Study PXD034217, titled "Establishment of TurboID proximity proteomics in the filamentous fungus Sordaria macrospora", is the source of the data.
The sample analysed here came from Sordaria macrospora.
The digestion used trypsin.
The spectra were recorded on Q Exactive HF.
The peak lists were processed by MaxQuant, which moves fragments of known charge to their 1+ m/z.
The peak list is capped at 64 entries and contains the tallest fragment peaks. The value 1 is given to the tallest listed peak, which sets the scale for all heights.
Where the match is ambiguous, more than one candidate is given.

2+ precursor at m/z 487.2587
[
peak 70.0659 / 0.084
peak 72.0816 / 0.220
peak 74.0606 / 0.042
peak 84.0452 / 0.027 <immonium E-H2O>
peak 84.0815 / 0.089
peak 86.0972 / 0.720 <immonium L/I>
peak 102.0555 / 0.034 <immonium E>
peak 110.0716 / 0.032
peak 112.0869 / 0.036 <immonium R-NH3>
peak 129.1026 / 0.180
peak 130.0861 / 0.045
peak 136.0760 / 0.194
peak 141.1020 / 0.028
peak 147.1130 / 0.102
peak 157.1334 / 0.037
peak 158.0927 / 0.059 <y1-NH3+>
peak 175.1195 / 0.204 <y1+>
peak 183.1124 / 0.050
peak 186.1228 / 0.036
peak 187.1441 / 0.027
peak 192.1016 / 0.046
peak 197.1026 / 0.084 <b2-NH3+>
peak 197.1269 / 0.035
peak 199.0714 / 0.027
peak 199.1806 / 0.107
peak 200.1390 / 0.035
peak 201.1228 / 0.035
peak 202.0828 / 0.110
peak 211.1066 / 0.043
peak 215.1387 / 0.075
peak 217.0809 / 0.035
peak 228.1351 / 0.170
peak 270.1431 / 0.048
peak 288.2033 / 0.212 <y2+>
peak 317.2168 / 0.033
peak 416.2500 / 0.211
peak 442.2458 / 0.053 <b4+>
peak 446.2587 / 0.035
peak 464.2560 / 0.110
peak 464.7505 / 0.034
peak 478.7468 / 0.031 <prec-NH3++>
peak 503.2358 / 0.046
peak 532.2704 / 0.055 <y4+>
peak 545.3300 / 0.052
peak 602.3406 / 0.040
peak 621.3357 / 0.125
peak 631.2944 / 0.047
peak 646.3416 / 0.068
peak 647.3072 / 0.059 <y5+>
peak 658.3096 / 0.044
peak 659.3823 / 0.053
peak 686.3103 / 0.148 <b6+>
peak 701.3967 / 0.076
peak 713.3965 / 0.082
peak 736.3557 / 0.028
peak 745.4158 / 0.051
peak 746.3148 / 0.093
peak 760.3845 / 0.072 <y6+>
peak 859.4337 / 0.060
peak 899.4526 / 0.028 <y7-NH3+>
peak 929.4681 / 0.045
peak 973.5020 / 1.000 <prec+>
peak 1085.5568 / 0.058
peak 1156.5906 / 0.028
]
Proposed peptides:
1. GRLDS(fo)ELR	90%
Elemental formula: C39H68N14O15
Backbone bonds with an ion: 5 of 7
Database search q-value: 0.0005
Observed mass: 972.503 Da
Residues the ladder does not order: G1-R2, S5-E6